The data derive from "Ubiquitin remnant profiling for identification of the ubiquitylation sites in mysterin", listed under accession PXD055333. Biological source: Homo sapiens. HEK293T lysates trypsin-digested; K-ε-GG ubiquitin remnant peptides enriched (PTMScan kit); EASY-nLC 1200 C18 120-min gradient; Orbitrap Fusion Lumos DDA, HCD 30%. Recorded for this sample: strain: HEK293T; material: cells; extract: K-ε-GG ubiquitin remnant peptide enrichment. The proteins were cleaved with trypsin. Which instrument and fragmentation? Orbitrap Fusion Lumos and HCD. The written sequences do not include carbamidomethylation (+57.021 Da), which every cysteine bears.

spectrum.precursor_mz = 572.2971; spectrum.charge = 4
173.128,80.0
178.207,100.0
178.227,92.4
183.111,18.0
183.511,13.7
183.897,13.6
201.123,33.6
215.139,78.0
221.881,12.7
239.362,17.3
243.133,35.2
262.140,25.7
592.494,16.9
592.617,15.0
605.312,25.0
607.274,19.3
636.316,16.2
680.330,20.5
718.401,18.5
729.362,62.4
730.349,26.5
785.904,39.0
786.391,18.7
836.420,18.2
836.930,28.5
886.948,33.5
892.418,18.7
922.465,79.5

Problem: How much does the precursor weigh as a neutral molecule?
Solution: The m/z less the proton mass (1.00728), all multiplied by 4, is 2285.159 Da.

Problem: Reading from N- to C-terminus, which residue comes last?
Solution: Lysine, i.e. K.

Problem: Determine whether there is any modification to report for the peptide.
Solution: Yes, as follows: a diglycine remnant of ubiquitin on K12.

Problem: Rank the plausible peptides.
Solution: LESIATTLVSHK(gg)ADVDMVDK (0.99)

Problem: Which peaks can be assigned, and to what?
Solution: 173.128 [int SI-28], 183.111 [int SI-18], 201.123 [int SI], 215.139 [a(2)], 243.133 [b(2)], 262.140 [y(2)], 607.274 [y(5)], 636.316 [y(10)^2+], 729.362 [y(12)^2+], 785.904 [y(13)^2+], 836.420 [y(14)^2+], 886.948 [y(15)^2+], 892.418 [y(8)], 922.465 [y(16)^2+]

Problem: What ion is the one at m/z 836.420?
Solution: m/z 836.420 represents y(14)^2+, namely the last 14 residues (TLVSHKADVDMVDK), charge 2+.

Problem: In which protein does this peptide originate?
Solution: Rabankyrin-5 (ANKFY1, Q9P2R3), residues 268 to 287.

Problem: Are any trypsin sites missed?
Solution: Missed sites: 0.